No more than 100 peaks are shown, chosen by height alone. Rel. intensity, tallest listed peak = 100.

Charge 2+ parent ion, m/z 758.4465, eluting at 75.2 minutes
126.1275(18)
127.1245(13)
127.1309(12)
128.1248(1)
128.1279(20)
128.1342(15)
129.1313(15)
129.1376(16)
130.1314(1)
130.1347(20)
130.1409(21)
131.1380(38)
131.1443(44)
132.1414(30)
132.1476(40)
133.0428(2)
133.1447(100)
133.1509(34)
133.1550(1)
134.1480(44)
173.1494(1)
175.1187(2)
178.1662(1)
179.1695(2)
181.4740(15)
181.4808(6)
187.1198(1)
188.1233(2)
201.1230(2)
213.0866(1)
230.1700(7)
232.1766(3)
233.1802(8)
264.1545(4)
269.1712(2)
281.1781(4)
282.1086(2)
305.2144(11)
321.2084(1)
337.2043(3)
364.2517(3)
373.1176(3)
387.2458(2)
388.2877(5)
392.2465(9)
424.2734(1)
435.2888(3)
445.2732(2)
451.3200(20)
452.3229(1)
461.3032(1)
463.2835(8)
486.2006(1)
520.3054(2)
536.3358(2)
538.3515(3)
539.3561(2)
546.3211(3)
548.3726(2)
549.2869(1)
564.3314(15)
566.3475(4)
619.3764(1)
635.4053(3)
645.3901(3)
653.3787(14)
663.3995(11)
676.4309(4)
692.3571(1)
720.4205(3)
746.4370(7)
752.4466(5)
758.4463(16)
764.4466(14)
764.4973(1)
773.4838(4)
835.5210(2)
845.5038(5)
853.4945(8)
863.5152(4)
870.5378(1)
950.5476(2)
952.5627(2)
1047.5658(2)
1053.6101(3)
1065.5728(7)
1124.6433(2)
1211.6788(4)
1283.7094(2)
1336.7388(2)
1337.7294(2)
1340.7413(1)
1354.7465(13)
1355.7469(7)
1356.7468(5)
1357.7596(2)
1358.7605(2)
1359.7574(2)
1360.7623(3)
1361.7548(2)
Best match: (tmtpro)-SATVTVSDK(tmtpro)
Estimated confidence: 99%
Calculated mass: 1514.8801 Da
Explained intensity: 82%
Bond coverage: 8 of 8
From protein: Type II inositol 1,4,5-trisphosphate 5-phosphatase (Inpp5b, Q8K337)
Residues whose order the peaks leave open: none
Identified fragments:
ion	m/z
y1	451.32
y2	566.35
y3	653.38
y4	752.45
y5	853.49
y6	952.56
y7	1053.61
y8	1124.64
b1	392.25
b2	463.28
b3	564.33
b4	663.40
b5	764.45
b6	863.52
b7	950.55
b8	1065.57
b2-18	445.27
b3-18	546.32
b4-18	645.39
b5-18	746.44
b6-18	845.50
b8-18	1047.57
a1	364.25
a2	435.29
a3	536.34
a4	635.41
a6	835.52
precursor^2	758.45
int TV	201.12
cleaved tag	305.21
reporter ion	126.13
reporter ion	127.12
reporter ion	127.13
reporter ion	128.12
reporter ion	128.13
reporter ion	128.13
reporter ion	129.13
reporter ion	129.14
reporter ion	130.13
reporter ion	130.13
reporter ion	130.14
reporter ion	131.14
reporter ion	131.14
reporter ion	132.14
reporter ion	132.15
reporter ion	133.14
reporter ion	133.15
reporter ion	133.16
reporter ion	134.15
y1 M+1	452.32

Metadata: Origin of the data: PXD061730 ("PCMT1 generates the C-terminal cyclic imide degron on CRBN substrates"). Species listed for the study: Homo sapiens and Mus musculus. Sample details: run type: fraction series; material: hippocampus; tmt channels: wild type and Crbn knockout mice (4 each); fraction: 4. Enzyme used for proteolysis: trypsin. MS/MS on Orbitrap Eclipse, fragmentation by HCD.